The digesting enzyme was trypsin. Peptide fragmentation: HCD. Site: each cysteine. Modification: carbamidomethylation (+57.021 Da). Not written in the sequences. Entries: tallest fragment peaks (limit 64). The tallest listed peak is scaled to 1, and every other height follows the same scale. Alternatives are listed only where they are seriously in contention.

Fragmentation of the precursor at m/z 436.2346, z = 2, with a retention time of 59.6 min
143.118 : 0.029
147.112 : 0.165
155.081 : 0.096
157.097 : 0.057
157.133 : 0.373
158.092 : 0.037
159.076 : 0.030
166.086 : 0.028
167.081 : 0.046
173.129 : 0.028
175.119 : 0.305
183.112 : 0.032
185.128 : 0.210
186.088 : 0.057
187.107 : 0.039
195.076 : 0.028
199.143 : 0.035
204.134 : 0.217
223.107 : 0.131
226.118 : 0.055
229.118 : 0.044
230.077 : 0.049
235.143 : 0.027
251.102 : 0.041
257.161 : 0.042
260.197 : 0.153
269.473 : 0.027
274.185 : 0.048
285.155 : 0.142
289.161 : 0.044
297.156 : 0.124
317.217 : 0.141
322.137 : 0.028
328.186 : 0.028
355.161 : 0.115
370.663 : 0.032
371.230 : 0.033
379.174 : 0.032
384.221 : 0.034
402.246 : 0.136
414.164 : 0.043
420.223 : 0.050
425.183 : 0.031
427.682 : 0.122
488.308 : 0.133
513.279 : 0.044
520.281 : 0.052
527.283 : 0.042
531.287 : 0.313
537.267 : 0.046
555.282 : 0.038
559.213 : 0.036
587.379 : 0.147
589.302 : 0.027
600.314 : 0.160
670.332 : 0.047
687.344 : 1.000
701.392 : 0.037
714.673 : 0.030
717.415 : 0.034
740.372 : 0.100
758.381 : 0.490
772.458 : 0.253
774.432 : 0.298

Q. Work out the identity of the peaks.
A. y1 +R at 175.12 | y2 +V at 274.19 | y4 +YY at 600.31 | y5 +S at 687.34 | y6 +A at 758.38 | b2 +LA at 185.13 | y1-NH3 at 158.09 | y2-NH3 at 257.16 | y3-NH3 at 420.22 | y6-H2O at 740.37 | a2 at 157.13 | internal AS at 159.08 | internal SY-CO at 223.11 | internal SY at 251.10 | internal ASY at 322.14 | internal SYY at 414.16

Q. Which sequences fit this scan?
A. LASYYVR (0.90)
Probable co-eluting peptide: VGQVVELK/2 at m/z 436.26, with y1 at 147.11 | b2 at 157.10 | y2 at 260.20 | b3 at 285.16 | b4 at 384.22 | y4 at 488.31 | y5 at 587.38 | y7 at 772.46